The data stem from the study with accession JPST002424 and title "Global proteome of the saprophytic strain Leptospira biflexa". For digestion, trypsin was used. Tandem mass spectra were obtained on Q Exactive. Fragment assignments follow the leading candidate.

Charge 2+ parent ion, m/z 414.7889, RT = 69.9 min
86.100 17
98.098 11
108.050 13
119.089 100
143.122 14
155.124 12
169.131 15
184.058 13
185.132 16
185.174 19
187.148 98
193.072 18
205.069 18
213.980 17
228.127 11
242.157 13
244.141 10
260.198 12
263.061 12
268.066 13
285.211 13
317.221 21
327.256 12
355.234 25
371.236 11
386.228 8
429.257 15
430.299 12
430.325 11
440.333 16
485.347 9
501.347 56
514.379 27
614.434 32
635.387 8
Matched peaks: 187.15 -> a2, 242.16 -> int. ALG, 260.20 -> y2, 317.22 -> y3, 355.23 -> int. IALG, 430.30 -> y4, 501.35 -> y5, 614.43 -> y6
Peptide candidates:
  TLIALGLK (confidence 0.99)
Modified residues: none | Molecular formula: C39H73N9O10 | Theoretical neutral mass: 827.5480 Da | Mass error: +18.3 ppm | Matched intensity: 37% | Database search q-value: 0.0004 | Precursor neutral mass: 827.563 Da | Residues whose order the peaks leave open: T1-L2, L7-K8